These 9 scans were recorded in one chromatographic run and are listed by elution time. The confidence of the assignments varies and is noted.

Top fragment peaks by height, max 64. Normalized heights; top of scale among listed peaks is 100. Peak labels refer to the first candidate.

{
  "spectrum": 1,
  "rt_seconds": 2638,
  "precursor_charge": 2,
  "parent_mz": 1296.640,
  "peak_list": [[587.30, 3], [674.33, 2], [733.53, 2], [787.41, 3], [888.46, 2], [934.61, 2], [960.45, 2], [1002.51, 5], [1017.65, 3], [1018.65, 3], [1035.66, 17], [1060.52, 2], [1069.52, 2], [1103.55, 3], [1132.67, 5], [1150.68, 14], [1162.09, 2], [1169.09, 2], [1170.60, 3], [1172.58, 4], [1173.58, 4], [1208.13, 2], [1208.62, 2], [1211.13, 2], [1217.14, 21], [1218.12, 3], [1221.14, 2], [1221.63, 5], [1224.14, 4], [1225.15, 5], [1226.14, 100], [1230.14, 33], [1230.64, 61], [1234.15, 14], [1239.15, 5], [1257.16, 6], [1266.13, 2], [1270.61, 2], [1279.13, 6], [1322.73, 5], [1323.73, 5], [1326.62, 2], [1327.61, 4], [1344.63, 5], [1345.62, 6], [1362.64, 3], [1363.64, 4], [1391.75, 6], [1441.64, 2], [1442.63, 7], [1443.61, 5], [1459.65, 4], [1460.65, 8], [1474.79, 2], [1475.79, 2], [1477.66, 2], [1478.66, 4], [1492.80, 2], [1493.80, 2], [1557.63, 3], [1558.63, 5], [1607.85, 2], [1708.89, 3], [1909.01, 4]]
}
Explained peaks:
1035.66 y5
1150.68 y6
1460.65 b12-H3PO4 13C
1345.62 b11-H3PO4 13C
1391.75 y9-H3PO4
1323.73 y8 13C
1322.73 y8
1132.67 y6-H2O
1002.51 b7
1344.63 b11-H3PO4
1558.63 b12 13C
1173.58 b9-H3PO4 13C
1459.65 b12-H3PO4
1172.58 b9-H3PO4
787.41 b5
587.30 b3
1018.65 y5-H2O 13C
1103.55 b8
1557.63 b12
1017.65 y5-H2O
888.46 b6
1493.80 y10-H3PO4 13C
1492.80 y10-H3PO4
674.33 b4
934.61 y4
733.53 y2
Leading candidate: [TMT6plex]-NNESLTNTS[Phospho]GDDTSNK[TMT6plex]K[TMT6plex]
Probability correct: 99%
Close rivals: nothing close
Chemical formula: C94[13C]12H178N26[15N]3O43P
Source protein: Ribonuclease, putative (PF3D7_0615400, C6KSZ5)
Protein positions: 607-623
Precursor neutral mass: 2591.265 Da
Residues the ladder does not order: N1-E3, G10-D11, S14-N15

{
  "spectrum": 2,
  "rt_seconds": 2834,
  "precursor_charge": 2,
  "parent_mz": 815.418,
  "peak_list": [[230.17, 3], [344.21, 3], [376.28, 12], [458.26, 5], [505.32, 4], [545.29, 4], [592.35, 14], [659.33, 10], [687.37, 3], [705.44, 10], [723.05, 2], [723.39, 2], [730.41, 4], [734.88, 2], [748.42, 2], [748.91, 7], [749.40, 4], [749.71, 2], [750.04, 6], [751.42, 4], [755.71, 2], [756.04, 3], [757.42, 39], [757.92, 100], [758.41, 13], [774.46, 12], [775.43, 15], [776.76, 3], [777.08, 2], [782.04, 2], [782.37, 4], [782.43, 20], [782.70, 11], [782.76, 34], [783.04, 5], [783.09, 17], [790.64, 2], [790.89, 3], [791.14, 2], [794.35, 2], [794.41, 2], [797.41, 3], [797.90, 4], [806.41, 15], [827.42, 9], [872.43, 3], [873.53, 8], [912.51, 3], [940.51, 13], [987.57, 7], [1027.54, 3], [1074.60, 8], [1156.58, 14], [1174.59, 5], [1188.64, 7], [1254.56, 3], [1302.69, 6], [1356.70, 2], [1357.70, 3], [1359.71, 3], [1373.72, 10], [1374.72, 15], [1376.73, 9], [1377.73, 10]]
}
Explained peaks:
806.41 p-H2O²⁺
592.35 y3
1156.58 b9-H3PO4
940.51 b7-H3PO4
758.41 b5
774.46 y5-H3PO4
376.28 y1
659.33 b4
705.44 y4
827.42 b6-H3PO4
1074.60 y8-H3PO4
873.53 y6-H3PO4
1188.64 y9-H3PO4
987.57 y7-H3PO4
458.26 b2
730.41 a5
545.29 b3
505.32 y2
872.43 y5
344.21 b1
1027.54 b8-H3PO4
230.17 tag ion
1254.56 b9
Leading candidate: [TMT6plex]-NNSNVS[Phospho]ISEK[TMT6plex]
Probability correct: 99%
Close rivals: nothing close
Chemical formula: C59[13C]8H115N16[15N]2O26P
Source protein: Pre-mRNA-splicing factor 18 (PF3D7_0922700, Q8I2S9)
Protein positions: 168-177
Precursor neutral mass: 1628.821 Da
Residues the ladder does not order: none

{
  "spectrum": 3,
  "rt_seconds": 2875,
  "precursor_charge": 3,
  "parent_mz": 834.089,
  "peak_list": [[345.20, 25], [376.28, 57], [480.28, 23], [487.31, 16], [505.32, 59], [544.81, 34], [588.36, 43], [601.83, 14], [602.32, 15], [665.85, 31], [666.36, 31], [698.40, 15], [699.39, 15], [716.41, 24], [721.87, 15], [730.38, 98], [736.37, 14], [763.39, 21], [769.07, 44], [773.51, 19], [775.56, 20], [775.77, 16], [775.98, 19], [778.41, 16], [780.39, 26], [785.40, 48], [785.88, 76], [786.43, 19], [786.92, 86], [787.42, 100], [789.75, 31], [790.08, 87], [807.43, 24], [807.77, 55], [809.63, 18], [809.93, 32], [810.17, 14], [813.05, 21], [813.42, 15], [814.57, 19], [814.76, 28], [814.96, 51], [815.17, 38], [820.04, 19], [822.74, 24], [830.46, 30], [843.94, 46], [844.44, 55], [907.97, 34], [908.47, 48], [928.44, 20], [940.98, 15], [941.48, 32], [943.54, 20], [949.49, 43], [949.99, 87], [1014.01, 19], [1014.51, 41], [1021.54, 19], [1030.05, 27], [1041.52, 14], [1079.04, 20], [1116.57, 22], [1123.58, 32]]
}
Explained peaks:
787.42 b9²⁺ 13C
730.38 b8²⁺
949.99 b12-H3PO4²⁺ 13C
786.92 b9²⁺
505.32 y2
376.28 y1
844.44 b10²⁺ 13C
908.47 b11²⁺ 13C
843.94 b10²⁺
949.49 b12-H3PO4²⁺
588.36 y3-H3PO4
1014.51 b13-H3PO4²⁺ 13C
907.97 b11²⁺
544.81 b5²⁺
666.36 b7²⁺ 13C
665.85 b7²⁺
830.46 y5-H3PO4
345.20 b1
716.41 y4-H3PO4
480.28 b4²⁺
928.44 y5
943.54 y6-H3PO4
1014.01 b13-H3PO4²⁺
778.41 b9-NH3²⁺
487.31 y2-H2O
602.32 b6²⁺ 13C
721.87 b8-NH3²⁺
1041.52 y6
601.83 b6²⁺
Leading candidate: [TMT6plex]-DK[TMT6plex]QEENQELNQT[Phospho]EK[TMT6plex]
Probability correct: 99%
Close rivals: nothing close
Chemical formula: C93[13C]12H174N24[15N]3O40P
Source protein: PRE-binding protein (PF3D7_1011800, Q8IJS7)
Protein positions: 1097-1110
Precursor neutral mass: 2499.245 Da
Residues the ladder does not order: K2-E4

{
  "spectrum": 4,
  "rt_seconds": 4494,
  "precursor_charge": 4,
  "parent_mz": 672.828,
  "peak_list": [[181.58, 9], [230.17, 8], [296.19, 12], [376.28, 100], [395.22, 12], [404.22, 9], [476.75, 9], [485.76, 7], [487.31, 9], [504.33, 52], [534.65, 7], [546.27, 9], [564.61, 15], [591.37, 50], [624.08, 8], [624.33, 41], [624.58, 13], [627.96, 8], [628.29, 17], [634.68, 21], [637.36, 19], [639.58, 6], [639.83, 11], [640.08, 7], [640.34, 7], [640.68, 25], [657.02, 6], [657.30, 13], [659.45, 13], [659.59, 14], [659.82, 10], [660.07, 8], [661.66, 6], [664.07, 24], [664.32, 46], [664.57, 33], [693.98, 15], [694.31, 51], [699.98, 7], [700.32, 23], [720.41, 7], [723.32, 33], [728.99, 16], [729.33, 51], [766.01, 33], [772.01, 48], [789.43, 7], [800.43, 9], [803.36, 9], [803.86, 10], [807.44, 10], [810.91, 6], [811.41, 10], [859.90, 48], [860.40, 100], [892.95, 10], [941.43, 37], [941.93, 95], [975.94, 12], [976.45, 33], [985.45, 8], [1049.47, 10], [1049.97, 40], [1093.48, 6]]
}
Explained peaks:
376.28 y1
504.33 y2
591.37 y3
859.90 b12²⁺
941.43 b13²⁺
628.29 b13³⁺ 13C
728.99 b16³⁺
975.94 b14-H2O²⁺
395.22 y5-H2O²⁺
296.19 y3²⁺
1049.47 b15²⁺
803.86 b11²⁺ 13C
811.41 b12-H3PO4²⁺ 13C
807.44 y5
487.31 y2-NH3
803.36 b11²⁺
404.22 y5²⁺
476.75 y6-H2O²⁺
230.17 tag ion
627.96 b13³⁺
699.98 b15³⁺
720.41 y4
485.76 y6²⁺
789.43 y5-H2O
810.91 b12-H3PO4²⁺
Leading candidate: [TMT6plex]-HLEDLERSNS[Phospho]DIYSESQK[TMT6plex]
Probability correct: 45%
Close rivals: [TMT6plex]-HLEDLERS[Phospho]NSDIYSESQK[TMT6plex], probability 40%
The doubt is over which residue is modified.
Source protein: Glideosome-associated protein 45 (GAP45, Q8I5I8)
Protein positions: 94-111
Precursor neutral mass: 2687.283 Da

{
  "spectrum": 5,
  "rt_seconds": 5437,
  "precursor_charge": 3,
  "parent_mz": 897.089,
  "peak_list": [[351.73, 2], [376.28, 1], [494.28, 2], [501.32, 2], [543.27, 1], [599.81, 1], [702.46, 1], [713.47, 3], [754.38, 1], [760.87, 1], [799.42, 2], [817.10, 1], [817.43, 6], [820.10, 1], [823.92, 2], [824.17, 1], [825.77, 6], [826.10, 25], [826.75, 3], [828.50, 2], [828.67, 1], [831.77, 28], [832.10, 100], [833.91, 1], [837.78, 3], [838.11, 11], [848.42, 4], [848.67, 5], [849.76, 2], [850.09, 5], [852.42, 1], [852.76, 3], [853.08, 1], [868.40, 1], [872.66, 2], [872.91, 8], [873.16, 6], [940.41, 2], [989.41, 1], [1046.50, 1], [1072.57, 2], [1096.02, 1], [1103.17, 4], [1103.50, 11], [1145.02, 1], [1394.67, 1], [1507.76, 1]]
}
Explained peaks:
713.47 y6
828.50 y7
1072.57 y9
501.32 y4
494.28 b5-H3PO4²⁺
351.73 b2²⁺
702.46 b2
599.81 b6²⁺
543.27 b5²⁺
Leading candidate: [TMT6plex]-K[TMT6plex]DTS[Phospho]DIS[Phospho]HDEDDLVVINR
Probability correct: 60%
Close rivals: [TMT6plex]-K[TMT6plex]DT[Phospho]SDIS[Phospho]HDEDDLVVINR, probability 30%
The doubt is over which residue is modified.
Source protein: t-SNARE coiled-coil homology domain-containing protein (PF3D7_1407200, Q8IM22)
Protein positions: 170-187
Precursor neutral mass: 2688.245 Da

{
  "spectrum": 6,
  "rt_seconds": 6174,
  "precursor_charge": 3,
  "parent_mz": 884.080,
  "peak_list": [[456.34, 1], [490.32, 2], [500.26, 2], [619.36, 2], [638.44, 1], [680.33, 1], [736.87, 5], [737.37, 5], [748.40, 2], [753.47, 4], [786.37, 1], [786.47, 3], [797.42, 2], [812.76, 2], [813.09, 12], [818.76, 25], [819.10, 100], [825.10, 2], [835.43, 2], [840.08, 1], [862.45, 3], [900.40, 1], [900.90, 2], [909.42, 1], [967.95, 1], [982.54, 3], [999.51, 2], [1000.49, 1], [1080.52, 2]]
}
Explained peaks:
737.37 y10-H3PO4²⁺ 13C
736.87 y10-H3PO4²⁺
753.47 b5-H3PO4
862.45 y5
982.54 b7-H3PO4
1080.52 b7
500.26 y6²⁺
619.36 y3
490.32 y2
748.40 y4
999.51 y6
900.90 y12²⁺ 13C
680.33 y9-H3PO4²⁺
638.44 b4-H3PO4
456.34 b2
900.40 y12²⁺
Leading candidate: [TMT6plex]-LILS[Phospho]DNDLS[Phospho]QYHNEENK[TMT6plex]
Probability correct: 99%
Close rivals: nothing close
Chemical formula: C102[13C]8H176N26[15N]2O43P2
Source protein: Phosphatidylinositol transfer protein, putative (PF3D7_1351000, Q8IDI9)
Protein positions: 825-841
Precursor neutral mass: 2649.218 Da
Residues the ladder does not order: L1-I2, L3-D5, N6-D7, L8-Y11, N16-K17

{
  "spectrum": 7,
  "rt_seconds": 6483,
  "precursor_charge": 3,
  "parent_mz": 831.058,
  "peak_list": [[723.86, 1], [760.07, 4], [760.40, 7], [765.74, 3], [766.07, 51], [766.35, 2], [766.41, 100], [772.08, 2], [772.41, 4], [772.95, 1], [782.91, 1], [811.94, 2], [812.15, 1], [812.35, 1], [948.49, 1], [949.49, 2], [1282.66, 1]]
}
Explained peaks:
948.49 b6
Leading candidate: [TMT6plex]-FEEALEYGISQES[Phospho]S[Phospho]RK[TMT6plex]
Probability correct: 20%
Close rivals: [TMT6plex]-FEEALEYGIS[Phospho]QESS[Phospho]RK[TMT6plex], probability 15%; [TMT6plex]-FEEALEYGIS[Phospho]QES[Phospho]SRK[TMT6plex], probability 15%; other, probability 50%
The doubt is over which residue is modified.
Precursor neutral mass: 2490.152 Da

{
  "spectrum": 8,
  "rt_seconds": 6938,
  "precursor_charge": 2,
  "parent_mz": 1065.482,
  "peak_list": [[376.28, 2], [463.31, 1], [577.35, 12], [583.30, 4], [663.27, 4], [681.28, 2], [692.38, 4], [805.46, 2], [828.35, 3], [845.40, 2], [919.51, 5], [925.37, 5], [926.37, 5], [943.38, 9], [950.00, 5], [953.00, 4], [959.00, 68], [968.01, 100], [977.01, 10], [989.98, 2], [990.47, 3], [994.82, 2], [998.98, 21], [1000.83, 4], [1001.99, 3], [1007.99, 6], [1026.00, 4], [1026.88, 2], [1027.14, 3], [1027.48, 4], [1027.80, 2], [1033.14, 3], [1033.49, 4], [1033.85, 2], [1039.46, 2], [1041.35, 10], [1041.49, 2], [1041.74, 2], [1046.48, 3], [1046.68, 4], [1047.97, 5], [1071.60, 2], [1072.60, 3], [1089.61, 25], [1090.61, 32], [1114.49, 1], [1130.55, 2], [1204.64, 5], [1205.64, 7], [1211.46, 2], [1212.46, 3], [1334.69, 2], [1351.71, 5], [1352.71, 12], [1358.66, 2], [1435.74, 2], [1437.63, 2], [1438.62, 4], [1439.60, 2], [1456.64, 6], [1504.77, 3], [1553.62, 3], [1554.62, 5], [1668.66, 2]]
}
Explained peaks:
1090.61 y8 13C
1089.61 y8
577.35 y3
1041.35 b6
943.38 b6-H3PO4
1205.64 y9 13C
919.51 y6
1351.71 y10
1204.64 y9
692.38 y4
828.35 b5-H3PO4
1553.62 b11
681.28 b4-H3PO4
1211.46 b8
805.46 y5
376.28 y1
1071.60 y8-H2O
463.31 y2
Leading candidate: [TMT6plex]-S[Phospho]NS[Phospho]TFDGLNIDNSK[TMT6plex]
Probability correct: 55%
Close rivals: [TMT6plex]-S[Phospho]NST[Phospho]FDGLNIDNSK[TMT6plex], probability 25%; [TMT6plex]-SNS[Phospho]T[Phospho]FDGLNIDNSK[TMT6plex], probability 20%
The doubt is over which residue is modified.
Source protein: Plasmepsin II (PMII, Q8I6V3)
Protein positions: 17-30
Precursor neutral mass: 2128.949 Da

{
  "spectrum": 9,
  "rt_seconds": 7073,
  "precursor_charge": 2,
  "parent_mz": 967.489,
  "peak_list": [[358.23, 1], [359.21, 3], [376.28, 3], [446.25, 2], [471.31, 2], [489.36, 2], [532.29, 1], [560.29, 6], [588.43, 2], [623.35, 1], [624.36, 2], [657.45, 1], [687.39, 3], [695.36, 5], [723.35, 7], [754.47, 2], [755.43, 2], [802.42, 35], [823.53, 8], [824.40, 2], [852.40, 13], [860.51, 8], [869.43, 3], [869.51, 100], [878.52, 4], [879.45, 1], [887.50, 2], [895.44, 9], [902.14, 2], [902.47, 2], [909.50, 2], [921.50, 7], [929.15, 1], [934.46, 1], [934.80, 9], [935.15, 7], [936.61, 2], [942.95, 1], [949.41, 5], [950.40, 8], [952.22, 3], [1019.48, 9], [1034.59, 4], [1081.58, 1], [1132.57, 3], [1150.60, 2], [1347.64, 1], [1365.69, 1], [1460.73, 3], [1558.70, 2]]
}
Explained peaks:
802.42 b5
1019.48 y6
921.50 y6-H3PO4
1034.59 y7-H3PO4
376.28 y1
1132.57 y7
1460.73 b11-H3PO4
687.39 b4
1558.70 b11
489.36 y2
588.43 y3
755.43 y4
471.31 b2
1081.58 b8-H3PO4
1347.64 b10-H3PO4
657.45 y4-H3PO4
358.23 b1
1365.69 y10-H3PO4
Leading candidate: [TMT6plex]-QISEDIPS[Phospho]S[Phospho]VIK[TMT6plex]
Probability correct: 99%
Close rivals: nothing close
Chemical formula: C73[13C]8H140N16[15N]2O31P2
Source protein: Uncharacterized protein (PF3D7_1207000, Q8I5X5)
Protein positions: 266-277
Precursor neutral mass: 1932.963 Da
Residues the ladder does not order: S3-E4, P7-S8

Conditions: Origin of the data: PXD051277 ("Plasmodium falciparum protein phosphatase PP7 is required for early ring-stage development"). Species: Plasmodium falciparum 3D7. Sample details: strain: 3D7 DiCre PP7-HA:loxP; material: schizonts (saponin-lysed parasite pellet); medium: RPMI 1640 with Albumax II in human erythrocytes; extract: SMOAC phosphopeptide enrichment, basic reversed-phase fractionation; tmt channels: vehicle (DMSO) vs rapamycin-induced PP7 disruption, 5 each; fraction: fraction 4. The protease here was trypsin. The fragmentation method was CID, and the measurements were made on Orbitrap Eclipse.